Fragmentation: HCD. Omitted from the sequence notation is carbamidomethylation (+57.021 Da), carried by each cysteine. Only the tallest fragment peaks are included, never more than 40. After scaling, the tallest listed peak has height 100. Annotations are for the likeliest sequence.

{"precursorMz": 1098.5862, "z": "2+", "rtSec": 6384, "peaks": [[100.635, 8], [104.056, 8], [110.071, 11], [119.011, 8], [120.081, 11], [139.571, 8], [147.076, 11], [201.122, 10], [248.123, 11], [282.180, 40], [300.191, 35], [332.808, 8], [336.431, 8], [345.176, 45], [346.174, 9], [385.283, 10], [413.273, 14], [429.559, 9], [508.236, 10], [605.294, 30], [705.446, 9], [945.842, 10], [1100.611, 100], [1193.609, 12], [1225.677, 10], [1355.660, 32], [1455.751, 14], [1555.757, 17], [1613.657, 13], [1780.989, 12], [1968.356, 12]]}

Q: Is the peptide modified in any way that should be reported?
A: No, nothing to report.

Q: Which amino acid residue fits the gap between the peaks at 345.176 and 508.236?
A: Observed 163.060, residue mass 163.063, matched to tyrosine (Y).

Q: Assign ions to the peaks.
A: 110.071: imm(H) | 147.076: y1+ | 201.122: b2+ | 248.123: y2+ | 282.180: b3-H2O+ | 300.191: b3+ | 345.176: y3+ | 413.273: b4+ | 508.236: y4+ | 605.294: y5+ | 1355.660: y11+

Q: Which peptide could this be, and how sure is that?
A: ISVIVETVYTHVLHPYPTQ
P(correct): 0.99
Could also be: none close